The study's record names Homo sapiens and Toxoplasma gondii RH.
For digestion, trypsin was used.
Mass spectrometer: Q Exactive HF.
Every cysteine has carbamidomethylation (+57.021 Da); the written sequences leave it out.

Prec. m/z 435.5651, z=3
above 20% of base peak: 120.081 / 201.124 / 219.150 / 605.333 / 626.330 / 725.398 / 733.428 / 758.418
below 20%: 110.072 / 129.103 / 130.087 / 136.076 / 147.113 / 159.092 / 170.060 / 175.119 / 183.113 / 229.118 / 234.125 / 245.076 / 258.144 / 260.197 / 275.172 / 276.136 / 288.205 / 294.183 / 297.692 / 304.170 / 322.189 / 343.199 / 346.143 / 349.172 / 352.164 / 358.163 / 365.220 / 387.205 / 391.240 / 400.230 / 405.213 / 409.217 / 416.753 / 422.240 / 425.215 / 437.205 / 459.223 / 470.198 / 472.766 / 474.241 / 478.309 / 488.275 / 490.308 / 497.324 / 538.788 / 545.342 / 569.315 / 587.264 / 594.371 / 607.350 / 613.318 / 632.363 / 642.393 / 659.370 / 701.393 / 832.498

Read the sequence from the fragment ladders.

For the precursor at m/z 435.5651 in charge state 3+, the neutral mass is 1303.673 Da.

The y series goes from the C-terminus, and its starting value is water plus a proton (19.018):
y1 147.113: +128.095 = K
y2 260.197: +113.084 = L/I
y3 391.240: +131.043 = M
y4 490.308: +99.068 = V
y5 605.333: +115.025 = D
y6 733.428: +128.095 = K
y7 832.498: +99.070 = V
Interval from the last y ion to the full peptide (MH+): 472.18 = a gap of unknown composition

Partial sequence: <gap 472.18>VKDVMLK. L = Leu or Ile.

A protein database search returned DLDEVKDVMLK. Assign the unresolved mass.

472.18: DLDE, 472.181 by calculation
The peptide's calculated mass is 1303.669 Da.

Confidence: 99%
Interpreted peaks: y1-18 129.103, y1-17 130.087, y1 147.113, a2 201.124, b2 229.118, y2 260.197, int(VKD) 343.199, int(DVM) 346.143, int(LDE) 358.163, y3 391.240, y7^2 416.753, y8-17^2 472.766, int(KDVM) 474.241, y4 490.308, y9^2 538.788, y5 605.333, y6 733.428, y7 832.498